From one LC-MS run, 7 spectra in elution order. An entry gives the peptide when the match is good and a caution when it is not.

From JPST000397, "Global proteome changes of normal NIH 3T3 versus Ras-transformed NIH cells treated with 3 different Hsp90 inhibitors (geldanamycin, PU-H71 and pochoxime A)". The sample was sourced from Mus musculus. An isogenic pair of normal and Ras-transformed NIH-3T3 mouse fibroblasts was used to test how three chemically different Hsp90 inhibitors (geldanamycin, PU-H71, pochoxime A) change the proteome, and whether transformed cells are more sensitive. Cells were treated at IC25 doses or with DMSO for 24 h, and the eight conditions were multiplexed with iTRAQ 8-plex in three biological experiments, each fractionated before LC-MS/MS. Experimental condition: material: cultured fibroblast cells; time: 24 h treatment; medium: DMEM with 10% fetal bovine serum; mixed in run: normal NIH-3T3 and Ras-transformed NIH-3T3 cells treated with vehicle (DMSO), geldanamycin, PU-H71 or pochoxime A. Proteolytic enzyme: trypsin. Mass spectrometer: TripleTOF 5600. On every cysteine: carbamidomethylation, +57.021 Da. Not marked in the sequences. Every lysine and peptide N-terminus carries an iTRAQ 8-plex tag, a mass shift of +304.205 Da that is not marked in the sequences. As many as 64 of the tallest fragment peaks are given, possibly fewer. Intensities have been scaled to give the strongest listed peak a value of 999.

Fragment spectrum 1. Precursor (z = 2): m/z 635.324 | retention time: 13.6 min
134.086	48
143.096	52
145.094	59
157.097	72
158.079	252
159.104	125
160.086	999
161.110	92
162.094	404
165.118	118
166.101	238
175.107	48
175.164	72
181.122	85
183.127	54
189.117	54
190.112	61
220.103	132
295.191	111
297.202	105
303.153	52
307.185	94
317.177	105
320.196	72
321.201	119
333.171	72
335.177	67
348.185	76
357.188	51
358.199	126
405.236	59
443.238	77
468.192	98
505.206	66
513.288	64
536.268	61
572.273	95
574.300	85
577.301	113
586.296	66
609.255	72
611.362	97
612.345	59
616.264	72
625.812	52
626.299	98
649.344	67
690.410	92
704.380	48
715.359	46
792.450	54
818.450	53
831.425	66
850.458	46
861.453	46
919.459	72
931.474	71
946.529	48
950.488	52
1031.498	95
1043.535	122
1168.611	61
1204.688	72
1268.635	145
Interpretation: no confident match
Neutral mass: 1268.633 Da

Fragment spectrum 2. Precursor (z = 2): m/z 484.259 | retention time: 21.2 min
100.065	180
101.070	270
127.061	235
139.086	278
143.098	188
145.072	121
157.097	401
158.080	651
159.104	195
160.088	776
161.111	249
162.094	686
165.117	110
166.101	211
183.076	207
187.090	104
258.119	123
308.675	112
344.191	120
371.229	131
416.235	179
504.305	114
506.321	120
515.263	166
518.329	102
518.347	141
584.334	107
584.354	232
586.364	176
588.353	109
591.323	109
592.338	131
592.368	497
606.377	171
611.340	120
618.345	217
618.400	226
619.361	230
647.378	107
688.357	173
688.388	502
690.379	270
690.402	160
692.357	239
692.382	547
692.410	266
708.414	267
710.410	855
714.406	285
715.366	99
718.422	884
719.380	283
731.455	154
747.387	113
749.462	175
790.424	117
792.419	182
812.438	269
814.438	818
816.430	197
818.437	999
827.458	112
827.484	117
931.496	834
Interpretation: no confident match
Neutral mass: 966.503 Da

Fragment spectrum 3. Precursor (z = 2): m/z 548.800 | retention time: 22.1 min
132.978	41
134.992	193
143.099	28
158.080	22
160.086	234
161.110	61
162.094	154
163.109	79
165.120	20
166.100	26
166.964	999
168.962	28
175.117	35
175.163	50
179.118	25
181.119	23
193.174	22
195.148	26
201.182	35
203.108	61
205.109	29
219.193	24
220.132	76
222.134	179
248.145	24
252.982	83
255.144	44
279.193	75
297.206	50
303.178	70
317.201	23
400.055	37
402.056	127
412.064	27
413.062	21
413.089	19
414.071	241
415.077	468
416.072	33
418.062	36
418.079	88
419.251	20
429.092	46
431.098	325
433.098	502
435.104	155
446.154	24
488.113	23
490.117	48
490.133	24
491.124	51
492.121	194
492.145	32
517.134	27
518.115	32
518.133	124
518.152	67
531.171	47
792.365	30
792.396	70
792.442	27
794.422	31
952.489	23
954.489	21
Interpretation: none found
Neutral mass: 1095.585 Da

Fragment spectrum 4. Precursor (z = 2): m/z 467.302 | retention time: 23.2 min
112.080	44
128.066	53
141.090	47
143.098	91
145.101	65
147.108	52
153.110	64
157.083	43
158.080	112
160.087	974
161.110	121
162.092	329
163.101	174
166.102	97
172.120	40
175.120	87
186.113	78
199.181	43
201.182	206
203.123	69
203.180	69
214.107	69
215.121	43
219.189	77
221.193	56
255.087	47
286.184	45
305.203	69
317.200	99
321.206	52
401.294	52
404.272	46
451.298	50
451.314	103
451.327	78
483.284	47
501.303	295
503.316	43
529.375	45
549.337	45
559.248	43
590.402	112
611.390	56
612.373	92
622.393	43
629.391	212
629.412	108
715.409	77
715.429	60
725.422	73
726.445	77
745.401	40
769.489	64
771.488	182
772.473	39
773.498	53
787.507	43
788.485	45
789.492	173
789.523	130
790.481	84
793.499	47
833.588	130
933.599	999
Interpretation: unassigned
Neutral mass: 932.589 Da

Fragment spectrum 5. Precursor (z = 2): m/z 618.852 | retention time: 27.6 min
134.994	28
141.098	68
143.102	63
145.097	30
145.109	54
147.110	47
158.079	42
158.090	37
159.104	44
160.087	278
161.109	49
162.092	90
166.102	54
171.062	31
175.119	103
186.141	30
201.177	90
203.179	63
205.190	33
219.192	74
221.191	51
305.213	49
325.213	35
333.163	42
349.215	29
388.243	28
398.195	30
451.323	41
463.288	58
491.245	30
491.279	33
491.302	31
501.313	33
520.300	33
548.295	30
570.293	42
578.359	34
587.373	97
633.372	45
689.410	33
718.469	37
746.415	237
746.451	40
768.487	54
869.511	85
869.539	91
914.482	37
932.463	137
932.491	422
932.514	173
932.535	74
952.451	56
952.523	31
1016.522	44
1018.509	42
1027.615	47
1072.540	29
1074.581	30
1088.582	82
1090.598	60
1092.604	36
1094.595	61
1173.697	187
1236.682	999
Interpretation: WGTSGLVGR
Estimated probability: 45%
Neutral mass: 1235.689 Da
What each peak is:
158.090	y1-NH3
175.119	y1
305.213	cleaved tag
463.288	a1
501.313	y5
746.415	y8

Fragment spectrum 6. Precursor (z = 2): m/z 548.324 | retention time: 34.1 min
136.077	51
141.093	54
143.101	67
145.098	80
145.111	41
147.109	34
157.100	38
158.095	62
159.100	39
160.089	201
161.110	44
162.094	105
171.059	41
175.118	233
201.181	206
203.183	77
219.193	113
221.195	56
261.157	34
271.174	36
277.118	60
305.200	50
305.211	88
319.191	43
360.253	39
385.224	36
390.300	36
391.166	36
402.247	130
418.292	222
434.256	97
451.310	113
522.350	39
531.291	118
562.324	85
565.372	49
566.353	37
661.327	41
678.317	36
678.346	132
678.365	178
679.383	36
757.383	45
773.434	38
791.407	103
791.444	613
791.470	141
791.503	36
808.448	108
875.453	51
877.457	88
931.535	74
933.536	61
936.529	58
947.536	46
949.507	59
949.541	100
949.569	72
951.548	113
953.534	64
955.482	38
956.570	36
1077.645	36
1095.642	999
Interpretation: not identified
Neutral mass: 1094.633 Da

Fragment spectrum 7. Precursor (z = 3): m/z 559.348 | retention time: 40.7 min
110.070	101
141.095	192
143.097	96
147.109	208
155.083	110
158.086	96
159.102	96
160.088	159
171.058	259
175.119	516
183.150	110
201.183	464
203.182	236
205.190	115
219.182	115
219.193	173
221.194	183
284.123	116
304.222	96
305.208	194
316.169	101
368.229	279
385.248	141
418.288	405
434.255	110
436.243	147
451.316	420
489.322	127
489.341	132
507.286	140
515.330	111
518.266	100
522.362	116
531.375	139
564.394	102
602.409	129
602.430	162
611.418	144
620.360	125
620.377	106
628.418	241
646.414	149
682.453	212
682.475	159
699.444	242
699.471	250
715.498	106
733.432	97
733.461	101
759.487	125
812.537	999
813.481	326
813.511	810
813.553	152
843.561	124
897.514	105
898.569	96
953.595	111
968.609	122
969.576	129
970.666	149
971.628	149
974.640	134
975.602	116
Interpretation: not identified
Neutral mass: 1675.022 Da